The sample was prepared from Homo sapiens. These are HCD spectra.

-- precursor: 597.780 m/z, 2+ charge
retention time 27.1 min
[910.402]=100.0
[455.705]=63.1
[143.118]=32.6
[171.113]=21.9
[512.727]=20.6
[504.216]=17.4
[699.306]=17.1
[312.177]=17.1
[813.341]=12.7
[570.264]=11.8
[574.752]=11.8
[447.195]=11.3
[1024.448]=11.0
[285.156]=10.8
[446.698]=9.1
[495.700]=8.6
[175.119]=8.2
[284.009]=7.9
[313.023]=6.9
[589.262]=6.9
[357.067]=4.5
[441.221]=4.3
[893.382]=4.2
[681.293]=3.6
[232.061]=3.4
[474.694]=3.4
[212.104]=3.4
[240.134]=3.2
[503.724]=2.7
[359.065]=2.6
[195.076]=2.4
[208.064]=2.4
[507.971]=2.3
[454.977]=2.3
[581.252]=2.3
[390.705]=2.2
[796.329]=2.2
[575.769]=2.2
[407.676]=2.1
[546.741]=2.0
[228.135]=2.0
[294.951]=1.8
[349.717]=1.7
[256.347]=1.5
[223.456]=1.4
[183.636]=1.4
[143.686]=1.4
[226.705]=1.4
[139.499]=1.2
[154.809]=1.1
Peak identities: y1 175.12, y2 312.18, y3 441.22, y4 570.26, y5 699.31, y7 910.40, y7²⁺ 455.71, y8 1024.45, y8²⁺ 512.73, b2 171.11, b3 285.16, y5-H2O 681.29, y6-NH3 796.33, y7-NH3 893.38, y7-H2O²⁺ 446.70, y7-NH3²⁺ 447.20, y8-H2O²⁺ 503.72, y8-NH3²⁺ 504.22, a2 143.12, parent-NH3²⁺ 589.26, internal NP 212.10, internal LN 228.14
Matches:
* GLNPNEEEHR - 99%
PTMs: none | Molecular formula: C48H75N17O19 | Calculated mass: 1193.5425 Da | Intensity explained: 80% | Backbone bonds with an ion: 7 of 9 | From protein: Platelet glycoprotein 4 (CD36, P16671) | Residues: 359-368 | Species: Homo sapiens